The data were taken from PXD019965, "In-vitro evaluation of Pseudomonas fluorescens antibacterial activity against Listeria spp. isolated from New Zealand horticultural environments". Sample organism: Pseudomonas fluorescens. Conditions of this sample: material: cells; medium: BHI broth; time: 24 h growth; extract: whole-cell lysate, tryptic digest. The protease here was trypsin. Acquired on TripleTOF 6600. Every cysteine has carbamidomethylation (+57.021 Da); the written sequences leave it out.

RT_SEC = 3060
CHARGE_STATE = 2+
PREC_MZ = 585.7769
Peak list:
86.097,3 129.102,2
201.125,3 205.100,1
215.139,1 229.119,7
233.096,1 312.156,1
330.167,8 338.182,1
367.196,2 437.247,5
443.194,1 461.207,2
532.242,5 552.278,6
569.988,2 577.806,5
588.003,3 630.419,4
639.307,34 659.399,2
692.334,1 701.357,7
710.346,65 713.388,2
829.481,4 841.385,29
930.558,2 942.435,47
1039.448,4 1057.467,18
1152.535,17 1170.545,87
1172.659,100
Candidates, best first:
* LDTMASDVYR, low
* IDTMASDVYR, low
Neutral mass: 1169.539 Da
Marked peaks, taking the likeliest candidate: 1170.545: p | 710.346: y6 | 942.435: y8 | 639.307: y5 | 841.385: y7 | 1057.467: y9 | 330.167: b3 | 229.119: b2 | 552.278: y4 | 437.247: y3 | 532.242: b5 | 1039.448: y9-H2O | 86.097: immonium L/I | 201.125: a2 | 461.207: b4 | 692.334: y6-H2O | 205.100: TM-CO internal | 312.156: b3-H2O | 443.194: b4-H2O | 338.182: y2 | 233.096: TM internal